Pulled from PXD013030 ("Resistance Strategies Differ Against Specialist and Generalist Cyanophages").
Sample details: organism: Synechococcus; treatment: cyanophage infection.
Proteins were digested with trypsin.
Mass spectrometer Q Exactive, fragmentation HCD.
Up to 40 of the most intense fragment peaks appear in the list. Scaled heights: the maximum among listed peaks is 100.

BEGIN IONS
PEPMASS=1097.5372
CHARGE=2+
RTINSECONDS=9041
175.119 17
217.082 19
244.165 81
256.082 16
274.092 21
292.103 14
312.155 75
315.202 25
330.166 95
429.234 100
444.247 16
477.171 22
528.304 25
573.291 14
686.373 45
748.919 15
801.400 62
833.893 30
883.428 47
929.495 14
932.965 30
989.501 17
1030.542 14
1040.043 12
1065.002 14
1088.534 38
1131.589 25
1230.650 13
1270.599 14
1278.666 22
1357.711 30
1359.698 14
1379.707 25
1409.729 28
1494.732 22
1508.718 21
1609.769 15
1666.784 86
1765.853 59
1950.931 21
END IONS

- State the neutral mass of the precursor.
  (m/z − 1.00728) × 2 = 2193.060 Da.

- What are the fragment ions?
  b2 217.082
y2 244.165
b3-H2O 312.155
y3 315.202
b3 330.166
b4 429.234
y4 444.247
b5 528.304
y5 573.291
y6 686.373
y7 801.400
y15(2+) 833.893
y16(2+) 883.428
y8 929.495
y17(2+) 932.965
y18(2+) 989.501
y9 1030.542
precursor-H2O(2+) 1088.534
y10 1131.589
y11 1278.666
y12 1379.707
y13 1494.732
b14 1508.718
y14 1609.769
y15 1666.784
y16 1765.853
b18 1950.931

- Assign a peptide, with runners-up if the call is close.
  DTLVVGDDTFTTKN(deam)LEEAPK
Reliability: 99%
Could also be: none

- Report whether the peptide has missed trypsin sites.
  missed=1; after K13.

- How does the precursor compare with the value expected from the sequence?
  Taking 1097.5417 as the calculated m/z, the error equals -4.1 ppm.